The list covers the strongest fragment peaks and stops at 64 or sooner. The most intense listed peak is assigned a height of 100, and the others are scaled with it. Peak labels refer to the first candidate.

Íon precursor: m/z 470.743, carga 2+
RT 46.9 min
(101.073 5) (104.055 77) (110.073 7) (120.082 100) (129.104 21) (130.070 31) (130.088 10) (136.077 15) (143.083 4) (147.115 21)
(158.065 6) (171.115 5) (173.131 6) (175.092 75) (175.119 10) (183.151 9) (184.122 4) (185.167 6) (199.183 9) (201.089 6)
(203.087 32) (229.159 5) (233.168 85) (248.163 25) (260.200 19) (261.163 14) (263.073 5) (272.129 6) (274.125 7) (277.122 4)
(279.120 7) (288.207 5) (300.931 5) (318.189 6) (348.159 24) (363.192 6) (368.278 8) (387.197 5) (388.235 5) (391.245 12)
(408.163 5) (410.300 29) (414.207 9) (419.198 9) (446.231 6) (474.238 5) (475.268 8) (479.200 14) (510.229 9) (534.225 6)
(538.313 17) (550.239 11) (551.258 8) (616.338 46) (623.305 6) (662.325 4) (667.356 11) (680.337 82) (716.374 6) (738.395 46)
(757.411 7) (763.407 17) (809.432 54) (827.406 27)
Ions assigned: immonium M 104.055, immonium F 120.082, y(1)-H2O 129.104, y(1)-NH3 130.088, int AA 143.083, y(1) 147.115, a(2) 175.092, int AE 201.089, b(2) 203.087, y(2) 260.200, int AAE 272.129, b(3) 274.125, int EF 277.122, int FM 279.120, int AEF 348.159, y(3) 391.245, int EFM 408.163, int AAEF 419.198, int AEFM 479.200, y(4) 538.313, b(5) 550.239, y(5) 667.356, y(6) 738.395, y(7) 809.432
Matches:
* MAAEFMIK (confidence 0.99)
PTMs: none; Matched intensity: 51%; Neutral mass: 939.471 Da; Residues whose order the peaks leave open: none
Probable co-eluting peptide: LFGLM(+15.99)DTK, 2+, precursor 470.75. Ions: y(2) 248.163, b(2) 261.163, y(3) 363.192, y(4) 510.229, y(6) 680.337, y(7) 827.406

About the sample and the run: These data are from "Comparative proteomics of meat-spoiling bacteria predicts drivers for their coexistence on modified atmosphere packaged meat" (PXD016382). Experimental condition: material: bacterial cells; medium: meat simulation medium; time: exponential growth phase. Enzymatic digestion was performed using trypsin. Instrument: Q Exactive HF-X, HCD.